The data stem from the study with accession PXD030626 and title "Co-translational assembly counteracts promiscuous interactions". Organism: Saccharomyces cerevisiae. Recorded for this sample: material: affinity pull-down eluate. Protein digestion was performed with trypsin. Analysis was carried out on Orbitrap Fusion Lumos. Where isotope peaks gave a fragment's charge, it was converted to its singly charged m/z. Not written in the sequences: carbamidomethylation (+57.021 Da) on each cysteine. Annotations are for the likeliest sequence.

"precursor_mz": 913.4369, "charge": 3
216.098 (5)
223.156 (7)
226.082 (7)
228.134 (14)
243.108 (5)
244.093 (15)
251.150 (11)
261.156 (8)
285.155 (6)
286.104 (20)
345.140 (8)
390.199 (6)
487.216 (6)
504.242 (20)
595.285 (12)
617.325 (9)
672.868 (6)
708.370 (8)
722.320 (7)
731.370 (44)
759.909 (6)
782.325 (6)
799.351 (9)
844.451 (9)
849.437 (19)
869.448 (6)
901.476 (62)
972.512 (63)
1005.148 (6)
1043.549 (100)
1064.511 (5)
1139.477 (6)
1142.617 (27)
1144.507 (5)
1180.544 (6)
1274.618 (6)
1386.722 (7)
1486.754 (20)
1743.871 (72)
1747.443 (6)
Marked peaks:
| m/z | ion |
|---|---|
| 261.156 | y2 |
| 390.199 | y3 |
| 504.242 | y4 |
| 617.325 | y5 |
| 731.370 | y6 |
| 844.451 | y7 |
| 901.476 | y8 |
| 972.512 | y9 |
| 1043.549 | y10 |
| 1142.617 | y11 |
| 1486.754 | y14 |
| 1139.477 | b10 |
| 487.216 | y4-NH3 |
| 286.104 | b3-H2O |
| 216.098 | internal TN |
| 223.156 | internal IH-CO |
| 226.082 | internal EN-H2O |
| 228.134 | internal IN |
| 243.108 | internal NQ |
| 244.093 | internal EN |
| 251.150 | internal IH |
| 285.155 | internal GIN |
| 345.140 | internal TNE |
Top candidate: SSENDNNQIHITNEVAAGINLNENK
Conf.: confident
PTMs: none | Molecular formula: C111H180N36O45 | Calculated mass: 2737.2903 Da | Precursor mass error: -0.5 ppm | Matched intensity: 71% | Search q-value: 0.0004 | Residues the ladder does not order: S1-H10, T12-E14, N24-K25